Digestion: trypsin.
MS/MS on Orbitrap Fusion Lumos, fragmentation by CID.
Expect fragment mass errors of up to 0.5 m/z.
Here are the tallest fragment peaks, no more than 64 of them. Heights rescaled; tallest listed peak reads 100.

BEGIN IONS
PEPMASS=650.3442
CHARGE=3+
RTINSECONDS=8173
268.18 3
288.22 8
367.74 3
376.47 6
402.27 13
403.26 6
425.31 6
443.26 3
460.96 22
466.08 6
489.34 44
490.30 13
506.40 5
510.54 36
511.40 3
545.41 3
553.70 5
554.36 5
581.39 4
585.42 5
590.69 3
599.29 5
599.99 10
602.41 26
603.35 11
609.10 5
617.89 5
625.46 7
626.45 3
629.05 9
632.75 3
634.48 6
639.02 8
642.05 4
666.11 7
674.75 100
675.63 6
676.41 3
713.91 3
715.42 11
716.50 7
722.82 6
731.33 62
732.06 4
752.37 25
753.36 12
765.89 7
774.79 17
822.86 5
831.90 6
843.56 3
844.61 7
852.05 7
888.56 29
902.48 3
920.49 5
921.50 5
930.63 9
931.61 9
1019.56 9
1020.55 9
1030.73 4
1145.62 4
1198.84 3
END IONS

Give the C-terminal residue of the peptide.
Arginine (R)

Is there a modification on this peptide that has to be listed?
Yes. Present: a TMT 6/10/11-plex tag on the N-terminus, oxidation on M1 and carbamidomethylation on C2.

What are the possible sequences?
#1 (+229.16)-M(+15.99)C(+57.02)SQPAVSQLLSNIR (99%)

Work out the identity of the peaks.
674.75 (b10²⁺) | 731.33 (b11²⁺) | 489.34 (y4) | 510.54 (b7²⁺) | 602.41 (y5) | 752.37 (b4) | 460.96 (b6²⁺) | 774.79 (b12²⁺) | 402.27 (y3) | 490.30 (y4+i) | 753.36 (b4+i) | 715.42 (y6) | 603.35 (y5+i) | 1019.56 (b7) | 930.63 (y8) | 288.22 (y2) | 920.49 (b6) | 617.89 (b9²⁺) | 585.42 (y5-NH3) | 902.48 (b6-H2O) | 843.56 (y7)

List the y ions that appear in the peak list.
y2, y3, y4, y5, y6, y7 and y8.